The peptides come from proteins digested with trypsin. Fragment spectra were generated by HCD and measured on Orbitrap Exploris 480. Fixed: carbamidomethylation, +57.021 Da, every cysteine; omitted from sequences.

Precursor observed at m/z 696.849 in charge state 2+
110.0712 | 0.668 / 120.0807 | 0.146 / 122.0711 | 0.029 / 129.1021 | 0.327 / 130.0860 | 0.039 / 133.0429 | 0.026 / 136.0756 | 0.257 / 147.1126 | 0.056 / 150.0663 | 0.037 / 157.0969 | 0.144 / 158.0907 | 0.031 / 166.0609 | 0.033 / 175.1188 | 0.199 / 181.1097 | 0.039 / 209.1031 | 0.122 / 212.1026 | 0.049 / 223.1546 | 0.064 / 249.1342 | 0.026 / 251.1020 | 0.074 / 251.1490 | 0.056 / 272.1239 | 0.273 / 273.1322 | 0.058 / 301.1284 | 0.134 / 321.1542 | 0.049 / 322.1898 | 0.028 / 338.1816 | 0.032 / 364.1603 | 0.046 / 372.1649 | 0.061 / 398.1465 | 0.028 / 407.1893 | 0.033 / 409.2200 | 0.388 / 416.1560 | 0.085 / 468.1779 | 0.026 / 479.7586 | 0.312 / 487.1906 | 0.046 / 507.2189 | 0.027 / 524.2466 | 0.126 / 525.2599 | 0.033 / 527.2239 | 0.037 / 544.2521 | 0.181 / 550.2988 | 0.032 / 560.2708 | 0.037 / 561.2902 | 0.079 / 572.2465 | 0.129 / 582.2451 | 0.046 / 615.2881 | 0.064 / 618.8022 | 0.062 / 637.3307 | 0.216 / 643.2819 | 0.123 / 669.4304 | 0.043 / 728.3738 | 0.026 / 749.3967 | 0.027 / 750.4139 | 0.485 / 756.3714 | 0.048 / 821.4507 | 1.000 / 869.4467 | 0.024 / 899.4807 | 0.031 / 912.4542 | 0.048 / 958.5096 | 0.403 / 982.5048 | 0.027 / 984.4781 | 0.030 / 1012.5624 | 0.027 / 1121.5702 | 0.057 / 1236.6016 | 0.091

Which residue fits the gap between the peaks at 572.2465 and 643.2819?
gap=71.0354; residue=alanine (A); residue mass=71.0371

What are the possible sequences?
#1 GVDYHALLDAYR (prob. 99%)

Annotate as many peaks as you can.
- y1, 175.1188
- y2, 338.1816
- y3, 409.2200
- y4, 524.2466
- y5, 637.3307
- y6, 750.4139
- y7, 821.4507
- y8, 958.5096
- y8(2+), 479.7586
- y9, 1121.5702
- y9(2+), 561.2902
- y10, 1236.6016
- y10(2+), 618.8022
- b2, 157.0969
- b3, 272.1239
- b5, 572.2465
- b6, 643.2819
- b7, 756.3714
- b8, 869.4467
- b9, 984.4781
- y1-NH3, 158.0907
- y2-NH3, 321.1542
- y4-NH3, 507.2189
- a2, 129.1021
- a5, 544.2521
- a6, 615.2881
- a7, 728.3738
- internal HA-CO, 181.1097
- internal HA, 209.1031
- internal YH-CO, 273.1322
- internal YH, 301.1284
- internal HAL, 322.1898
- internal YHA, 372.1649
- internal DYH, 416.1560
- internal DYHA, 487.1906
- imm(H), 110.0712
- imm(Y), 136.0756